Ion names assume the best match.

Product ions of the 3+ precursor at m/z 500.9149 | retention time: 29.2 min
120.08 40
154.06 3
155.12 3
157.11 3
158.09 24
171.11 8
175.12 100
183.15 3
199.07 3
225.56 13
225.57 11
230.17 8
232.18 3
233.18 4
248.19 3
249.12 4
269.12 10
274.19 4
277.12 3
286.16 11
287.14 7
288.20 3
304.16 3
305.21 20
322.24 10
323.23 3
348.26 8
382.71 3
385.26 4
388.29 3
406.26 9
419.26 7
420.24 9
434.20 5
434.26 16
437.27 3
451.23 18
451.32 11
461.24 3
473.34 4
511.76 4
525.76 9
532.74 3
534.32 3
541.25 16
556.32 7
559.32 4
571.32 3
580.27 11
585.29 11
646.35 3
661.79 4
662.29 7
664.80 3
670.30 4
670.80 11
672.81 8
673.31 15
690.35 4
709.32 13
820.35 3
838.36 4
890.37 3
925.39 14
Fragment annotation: 175.12 y1, 304.16 y2, 451.23 y3, 580.27 y4, 709.32 y5, 838.36 y6, 925.39 y7, 541.25 y8++, 420.24 b1, 461.24 b5++, 525.76 b6++, 157.11 y1-H2O, 158.09 y1-NH3, 287.14 y2-NH3, 434.20 y3-NH3, 820.35 y6-H2O, 532.74 y8-NH3++, 559.32 b2-NH3, 646.35 b3-NH3, 249.12 internal EF-CO, 277.12 internal EF, 120.08 imm F, 305.21 cleaved tag
Suggested sequence: (tmtpro)-DRSEEEFER
Reliability: secure
Could also be: none
Mods: a TMTpro tag on the N-terminus | Chemical formula: C56[13C]7H98N16[15N]2O24 | Theoretical neutral mass: 1499.7177 Da | Explained intensity: 55% | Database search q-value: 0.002 | Protein match: Nuclear factor related to kappa-B-binding protein (Nfrkb, D4A421) | Position in protein: 665-673 | Species: Rattus norvegicus | Observed mass: 1499.723 Da | Order taken from the database: none

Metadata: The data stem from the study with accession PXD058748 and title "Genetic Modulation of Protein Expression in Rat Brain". The sample was prepared from Rattus norvegicus. Conditions of this sample: material: whole brain. Protease used: trypsin. Run on Orbitrap Fusion, fragmented with HCD.